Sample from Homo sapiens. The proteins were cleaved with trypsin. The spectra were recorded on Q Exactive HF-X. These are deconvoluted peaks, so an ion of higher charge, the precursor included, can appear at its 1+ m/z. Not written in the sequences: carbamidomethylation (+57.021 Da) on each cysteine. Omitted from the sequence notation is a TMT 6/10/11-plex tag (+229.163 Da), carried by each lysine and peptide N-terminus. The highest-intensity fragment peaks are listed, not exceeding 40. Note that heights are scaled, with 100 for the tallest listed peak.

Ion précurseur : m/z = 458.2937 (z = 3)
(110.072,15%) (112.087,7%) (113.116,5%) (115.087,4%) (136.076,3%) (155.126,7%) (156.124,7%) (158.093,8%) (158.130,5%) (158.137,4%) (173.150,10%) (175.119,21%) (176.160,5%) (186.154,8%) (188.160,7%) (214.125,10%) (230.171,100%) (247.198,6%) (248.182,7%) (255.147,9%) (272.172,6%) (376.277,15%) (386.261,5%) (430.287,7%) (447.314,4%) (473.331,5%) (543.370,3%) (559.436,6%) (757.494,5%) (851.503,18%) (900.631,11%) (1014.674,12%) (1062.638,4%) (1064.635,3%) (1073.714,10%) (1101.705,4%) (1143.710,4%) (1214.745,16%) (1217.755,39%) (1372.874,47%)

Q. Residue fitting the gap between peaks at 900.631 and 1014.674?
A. The gap equals 114.043 and corresponds to asparagine (N), which has a residue mass of 114.043.

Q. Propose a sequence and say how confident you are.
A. SLLKNSPR - secure

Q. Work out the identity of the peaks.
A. 230.171 = cleaved tag, 1372.874 = p, 175.119 = y(1), 1014.674 = b(5), 900.631 = b(4), 1073.714 = a(6), 255.147 = y(2)-NH3, 158.093 = y(1)-NH3, 112.087 = imm R-NH3, 430.287 = b(2), 272.172 = y(2), 1101.705 = b(6), 543.370 = b(3)